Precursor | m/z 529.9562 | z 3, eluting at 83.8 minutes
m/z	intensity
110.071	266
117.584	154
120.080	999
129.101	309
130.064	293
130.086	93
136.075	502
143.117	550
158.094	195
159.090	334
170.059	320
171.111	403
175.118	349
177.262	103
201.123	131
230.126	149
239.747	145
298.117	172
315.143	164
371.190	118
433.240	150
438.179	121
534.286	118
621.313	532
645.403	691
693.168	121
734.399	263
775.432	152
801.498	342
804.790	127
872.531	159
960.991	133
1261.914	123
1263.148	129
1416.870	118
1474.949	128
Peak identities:
  143.117 a2
  621.313 y7
  171.111 b2
  129.101 y1-H2O
  734.399 y8
  433.240 y5
  201.123 y2-NH3
  534.286 y6
  371.190 b4
  130.086 y1-NH3
Assignment: GLEALGAEILSTGGTAK - 90%
Mods: none | Precursor error: -3.0 ppm | Bond coverage: 6 of 16 | Taxon: Nitrospira moscoviensis | Measured neutral mass: 1586.847 Da

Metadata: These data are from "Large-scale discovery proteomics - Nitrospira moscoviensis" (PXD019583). Sampled organism(s): Nitrospira moscoviensis. The sample: run type: fraction series; strain: M-1; genome: NZ_CP011801.1; material: cells; medium: NOB mineral salts medium with nitrite; setting: membrane bioreactor, steady state; extract: soluble protein fraction, high pH reversed-phase fractionated; fraction: high pH fraction 8. Protease: trypsin. The peptides were measured on Q Exactive.